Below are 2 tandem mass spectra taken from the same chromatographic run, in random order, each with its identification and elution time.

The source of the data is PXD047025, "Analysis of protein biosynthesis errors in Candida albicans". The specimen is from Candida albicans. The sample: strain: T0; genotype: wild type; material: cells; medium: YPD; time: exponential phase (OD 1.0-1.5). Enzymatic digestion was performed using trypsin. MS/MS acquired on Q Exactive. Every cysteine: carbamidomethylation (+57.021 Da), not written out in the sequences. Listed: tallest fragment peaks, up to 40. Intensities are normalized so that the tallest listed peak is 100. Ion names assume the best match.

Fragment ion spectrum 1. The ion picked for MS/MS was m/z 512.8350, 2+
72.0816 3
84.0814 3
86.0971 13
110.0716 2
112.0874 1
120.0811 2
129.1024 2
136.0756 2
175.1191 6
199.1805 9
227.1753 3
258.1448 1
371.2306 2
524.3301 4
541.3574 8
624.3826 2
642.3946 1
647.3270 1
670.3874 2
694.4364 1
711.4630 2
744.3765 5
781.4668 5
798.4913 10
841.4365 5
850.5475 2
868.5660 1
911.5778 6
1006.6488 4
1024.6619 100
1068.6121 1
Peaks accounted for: 175.1191 y1 +R, 541.3574 y4 +PIR, 711.4630 y6 +GL, 798.4913 y7 +S, 911.5778 y8 +L, 227.1753 b2 +LL, 371.2306 b4 +SG, 850.5475 b8, 524.3301 y4-17, 781.4668 y7-17, 199.1805 a2, 1024.6619 precursor, 258.1448 int LSG, 86.0971 immonium L/I, 112.0874 immonium R-17
Assignment: LLSGLPIRR, probability 0.99
RT (min): 34.4

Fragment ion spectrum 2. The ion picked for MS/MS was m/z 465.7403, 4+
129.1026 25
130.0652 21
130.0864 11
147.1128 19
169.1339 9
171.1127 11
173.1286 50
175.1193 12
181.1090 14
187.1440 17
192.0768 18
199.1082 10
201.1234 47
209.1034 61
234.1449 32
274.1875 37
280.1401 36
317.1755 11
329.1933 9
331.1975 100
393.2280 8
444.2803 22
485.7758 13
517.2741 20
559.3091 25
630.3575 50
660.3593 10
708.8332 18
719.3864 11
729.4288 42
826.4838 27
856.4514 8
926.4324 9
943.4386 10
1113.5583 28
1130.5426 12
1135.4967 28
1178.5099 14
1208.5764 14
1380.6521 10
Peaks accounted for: 147.1128 y1 +K, 234.1449 y2 +S, 331.1975 y3 +P, 444.2803 y4 +L, 559.3091 y5 +D, 660.3593 y6 +T, 209.1034 b2 +AH, 280.1401 b3 +A, 393.2280 b4 +I, 1113.5583 b10, 708.8332 b13^2 +STD, 129.1026 y1-18, 130.0864 y1-17, 329.1933 b7-18^2, 181.1090 a2
Assignment: AHAIKGPHDWSTDLPSK, probability 0.99
Likely co-fragmented peptide: TPVLQDVR [z=2] - 175.1193 y1, 199.1082 b2, 274.1875 y2, 517.2741 y4, 630.3575 y5, 729.4288 y6, 826.4838 y7
RT (min): 28.4